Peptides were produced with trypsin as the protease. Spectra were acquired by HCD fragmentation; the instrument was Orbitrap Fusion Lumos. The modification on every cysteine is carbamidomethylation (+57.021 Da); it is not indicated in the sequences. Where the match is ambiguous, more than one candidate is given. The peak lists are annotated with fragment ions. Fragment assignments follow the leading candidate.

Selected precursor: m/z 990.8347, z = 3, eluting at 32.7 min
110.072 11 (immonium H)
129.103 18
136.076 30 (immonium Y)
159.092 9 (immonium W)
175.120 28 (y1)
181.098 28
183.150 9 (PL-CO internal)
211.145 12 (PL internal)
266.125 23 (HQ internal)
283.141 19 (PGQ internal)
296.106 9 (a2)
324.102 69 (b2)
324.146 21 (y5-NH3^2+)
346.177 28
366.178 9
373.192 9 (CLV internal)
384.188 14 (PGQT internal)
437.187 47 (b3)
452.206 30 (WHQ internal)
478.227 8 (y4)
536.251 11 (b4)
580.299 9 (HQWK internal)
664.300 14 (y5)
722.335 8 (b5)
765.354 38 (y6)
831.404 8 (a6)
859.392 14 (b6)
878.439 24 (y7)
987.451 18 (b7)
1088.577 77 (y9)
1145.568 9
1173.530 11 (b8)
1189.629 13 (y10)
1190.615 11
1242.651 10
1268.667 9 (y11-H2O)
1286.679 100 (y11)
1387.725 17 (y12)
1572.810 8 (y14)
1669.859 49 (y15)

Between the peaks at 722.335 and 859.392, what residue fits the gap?
The gap amounts to 137.057; the matching residue is histidine (H) at residue mass 137.059.

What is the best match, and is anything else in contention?
1. YCLVWHQWKPGQTPTPLITWTSDR: 0.99

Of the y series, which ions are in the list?
y1, y4, y5, y6, y7, y9, y10, y11, y12, y14 and y15.

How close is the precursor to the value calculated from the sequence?
Taking 990.8288 as the calculated m/z, the error equals +5.9 ppm.

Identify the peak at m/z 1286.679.
The m/z 1286.679 peak is y11, meaning the last 11 residues (PTPLITWTSDR), charge 1+.

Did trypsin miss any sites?
The peptide contains none.